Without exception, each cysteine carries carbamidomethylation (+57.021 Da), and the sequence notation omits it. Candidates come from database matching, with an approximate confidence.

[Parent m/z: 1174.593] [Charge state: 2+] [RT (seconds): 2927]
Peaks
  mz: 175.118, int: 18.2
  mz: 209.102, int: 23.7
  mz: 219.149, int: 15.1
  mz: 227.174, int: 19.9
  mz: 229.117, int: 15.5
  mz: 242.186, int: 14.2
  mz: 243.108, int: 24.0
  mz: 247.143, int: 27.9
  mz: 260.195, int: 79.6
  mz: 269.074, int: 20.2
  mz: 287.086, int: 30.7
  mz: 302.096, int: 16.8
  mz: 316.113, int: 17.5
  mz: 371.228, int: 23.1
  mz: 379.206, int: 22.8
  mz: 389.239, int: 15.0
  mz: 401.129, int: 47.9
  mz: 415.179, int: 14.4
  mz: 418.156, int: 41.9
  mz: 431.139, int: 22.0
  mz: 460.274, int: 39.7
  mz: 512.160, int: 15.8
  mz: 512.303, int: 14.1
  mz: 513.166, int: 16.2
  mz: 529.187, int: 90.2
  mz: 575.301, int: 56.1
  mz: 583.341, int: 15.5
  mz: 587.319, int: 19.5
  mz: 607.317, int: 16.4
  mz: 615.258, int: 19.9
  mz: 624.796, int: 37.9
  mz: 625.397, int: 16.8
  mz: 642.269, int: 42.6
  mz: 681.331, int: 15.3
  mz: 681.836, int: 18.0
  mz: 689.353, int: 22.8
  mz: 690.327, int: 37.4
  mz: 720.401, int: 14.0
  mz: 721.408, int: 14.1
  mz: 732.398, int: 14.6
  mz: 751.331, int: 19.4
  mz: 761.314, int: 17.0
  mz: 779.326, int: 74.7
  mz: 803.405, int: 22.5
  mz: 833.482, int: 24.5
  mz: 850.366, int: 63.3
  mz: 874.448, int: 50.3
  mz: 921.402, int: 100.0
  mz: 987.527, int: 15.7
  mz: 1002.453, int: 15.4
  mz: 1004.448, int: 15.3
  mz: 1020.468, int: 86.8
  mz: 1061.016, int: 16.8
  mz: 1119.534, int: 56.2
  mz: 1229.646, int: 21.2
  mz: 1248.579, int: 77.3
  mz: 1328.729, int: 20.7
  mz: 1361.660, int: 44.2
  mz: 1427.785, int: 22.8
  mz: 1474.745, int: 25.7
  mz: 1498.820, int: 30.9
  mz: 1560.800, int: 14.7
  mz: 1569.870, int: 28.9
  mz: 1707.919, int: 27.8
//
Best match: (ac)-DENQLHAAVVELIALDDAEIK, probability 0.85
Mods: acetylation on the N-terminus | Elemental formula: C102H166N26O37 | Intensity explained: 80% | Cleavages seen: 18 of 20 | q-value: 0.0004 | Taxon: Flavobacterium johnsoniae | Residues whose order the peaks leave open: D1-E2, I20-K21
Interpreted peaks: internal HA = 209.102, internal LI = 227.174, internal VE = 229.117, y2-H2O = 242.186, internal NQ = 243.108, y2 = 260.195, b2-H2O = 269.074, b2 = 287.086, internal DDA = 302.096, internal DAE = 316.113, y3-H2O = 371.228, internal QLH = 379.206, y3 = 389.239, b3 = 401.129, internal ALDD = 415.179, internal DDAE = 431.139, y4 = 460.274, b4-NH3 = 512.160, b4 = 529.187, y5 = 575.301, b11^2+ = 624.796, b5 = 642.269, b12^2+ = 681.331, b12^2+ M+1 = 681.836, y6 = 690.327, a6 = 751.331, b6-H2O = 761.314, b6 = 779.326, y7 = 803.405, b7 = 850.366, y8 = 874.448, b8 = 921.402, y9 = 987.527, b9-H2O = 1002.453, b9 = 1020.468, b10 = 1119.534, y11 = 1229.646, b11 = 1248.579, y12 = 1328.729, b12 = 1361.660, y13 = 1427.785, b13 = 1474.745, y14 = 1498.820, y15 = 1569.870

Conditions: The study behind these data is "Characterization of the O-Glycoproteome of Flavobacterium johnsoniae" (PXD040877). Taxonomy: Flavobacterium johnsoniae UW101. Protein digestion was performed with trypsin. Data were collected on Orbitrap Fusion Lumos.